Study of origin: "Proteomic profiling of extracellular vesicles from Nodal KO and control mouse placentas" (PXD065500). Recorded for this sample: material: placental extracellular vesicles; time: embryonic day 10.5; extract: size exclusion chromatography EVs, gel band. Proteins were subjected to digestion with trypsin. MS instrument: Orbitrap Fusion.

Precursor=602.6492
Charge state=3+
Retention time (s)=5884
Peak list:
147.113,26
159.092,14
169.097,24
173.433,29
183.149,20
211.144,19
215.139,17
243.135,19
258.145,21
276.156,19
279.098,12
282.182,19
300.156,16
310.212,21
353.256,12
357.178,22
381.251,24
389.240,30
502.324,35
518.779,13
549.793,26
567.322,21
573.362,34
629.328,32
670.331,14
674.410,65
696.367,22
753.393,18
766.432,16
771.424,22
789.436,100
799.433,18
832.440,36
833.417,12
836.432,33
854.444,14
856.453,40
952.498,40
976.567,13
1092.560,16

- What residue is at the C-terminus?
  Lysine, symbol K.

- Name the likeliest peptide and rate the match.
  1. APIVWEGTYDTALLEK, probability 99%

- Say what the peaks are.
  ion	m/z
y1 +K	147.113
y2 +E	276.156
y3 +L	389.240
y4 +L	502.324
y5 +A	573.362
y6 +T	674.410
y7 +D	789.436
y8 +Y	952.498
b2 +AP	169.097
b3 +I	282.182
b4 +V	381.251
b6 +WE	696.367
b7 +G	753.393
b8 +T	854.444
y2-H2O	258.145
y7-H2O	771.424
y10-H2O	1092.560
b8-H2O	836.432
a4	353.256
internal PI-CO	183.149
internal PI	211.144
internal LE-CO	215.139
internal LE	243.135
internal YD	279.098
internal PIV	310.212
imm W	159.092

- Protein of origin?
  N-acetyllactosaminide alpha-1,3-galactosyltransferase (Ggta1, P23336), residues 131 to 146.